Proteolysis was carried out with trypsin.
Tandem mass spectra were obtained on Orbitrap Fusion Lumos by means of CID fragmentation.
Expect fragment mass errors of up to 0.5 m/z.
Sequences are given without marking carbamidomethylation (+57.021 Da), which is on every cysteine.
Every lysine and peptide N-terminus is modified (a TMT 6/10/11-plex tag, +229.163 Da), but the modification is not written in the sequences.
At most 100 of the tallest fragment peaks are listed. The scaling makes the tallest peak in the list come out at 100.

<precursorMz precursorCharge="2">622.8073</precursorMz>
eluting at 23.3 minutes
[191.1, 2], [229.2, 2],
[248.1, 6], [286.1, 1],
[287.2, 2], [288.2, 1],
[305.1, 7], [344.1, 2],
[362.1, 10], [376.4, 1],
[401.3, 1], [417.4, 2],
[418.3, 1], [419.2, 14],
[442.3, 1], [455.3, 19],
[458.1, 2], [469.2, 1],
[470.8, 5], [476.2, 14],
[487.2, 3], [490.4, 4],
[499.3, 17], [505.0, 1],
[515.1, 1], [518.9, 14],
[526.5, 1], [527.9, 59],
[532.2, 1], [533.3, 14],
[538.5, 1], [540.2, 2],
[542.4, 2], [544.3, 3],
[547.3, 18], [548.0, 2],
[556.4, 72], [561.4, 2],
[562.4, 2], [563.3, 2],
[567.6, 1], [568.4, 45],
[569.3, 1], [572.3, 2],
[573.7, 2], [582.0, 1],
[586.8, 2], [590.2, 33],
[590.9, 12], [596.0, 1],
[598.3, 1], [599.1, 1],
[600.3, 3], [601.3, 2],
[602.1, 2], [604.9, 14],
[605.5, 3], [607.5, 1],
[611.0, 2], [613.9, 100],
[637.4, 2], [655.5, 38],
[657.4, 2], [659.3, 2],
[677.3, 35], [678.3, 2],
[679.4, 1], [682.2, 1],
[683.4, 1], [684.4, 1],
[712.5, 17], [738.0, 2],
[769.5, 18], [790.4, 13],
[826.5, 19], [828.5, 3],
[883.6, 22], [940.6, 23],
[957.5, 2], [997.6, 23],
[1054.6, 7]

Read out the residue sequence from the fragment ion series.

Given a precursor m/z of 622.8073 and a charge of 2+, the neutral mass equals 1243.600 Da.

y ladder as read from the C-terminus, with water plus a proton (19.018) as the base:
y2 191.1: +172.1 = a mass that would fit A + T, or D + G
y3 248.1: +57.0 = G
y4 305.1: +57.0 = G
y5 362.1: +57.0 = G
y6 419.2: +57.1 = G
y7 476.2: +57.0 = G
y8 533.3: +57.1 = G
y9 590.2: +56.9 = G
y10 677.3: +87.1 = S
y11 790.4: +113.1 = L/I
From the last y ion to the whole peptide (MH+): 454.2 = a mass that would fit P + Q, after taking off the terminal +229.16

b ladder as read from the N-terminus, with a proton (1.007) as the base:
b2 455.3: +454.3 = a mass that would fit P + Q, after taking off the terminal +229.16
b3 568.4: +113.1 = L/I
b4 655.5: +87.1 = S
b5 712.5: +57.0 = G
b6 769.5: +57.0 = G
b7 826.5: +57.0 = G
b8 883.6: +57.1 = G
b9 940.6: +57.0 = G
b10 997.6: +57.0 = G
b11 1054.6: +57.0 = G
Gap from the last b ion to MH+ - H2O: 172.0 = a mass that would fit A + T, or D + G

Combined: <gap 454.3>LSGGGGGGG<gap 172.1>. These steps give only the mass of each gap. Mass does not tell L from I, so L stands for either.

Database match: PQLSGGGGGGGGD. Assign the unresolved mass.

- [TMT6plex]-PQ: calculated 454.274, observed 454.3
- GD: calculated 172.048, observed 172.1
Its calculated mass is 1243.600 Da, and the precursor gives 1243.600.

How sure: 99%
Labelled peaks:
* 613.9 = precursor-H2O²⁺
* 568.4 = b3
* 655.5 = b4
* 677.3 = y10
* 590.2 = y9
* 997.6 = b10
* 940.6 = b9
* 883.6 = b8
* 826.5 = b7
* 455.3 = b2
* 769.5 = b6
* 712.5 = b5
* 419.2 = y6
* 533.3 = y8
* 476.2 = y7
* 790.4 = y11
* 362.1 = y5
* 1054.6 = b11
* 305.1 = y4
* 248.1 = y3
* 659.3 = y10-H2O
* 191.1 = y2
* 678.3 = y10 13C
* 569.3 = b3 13C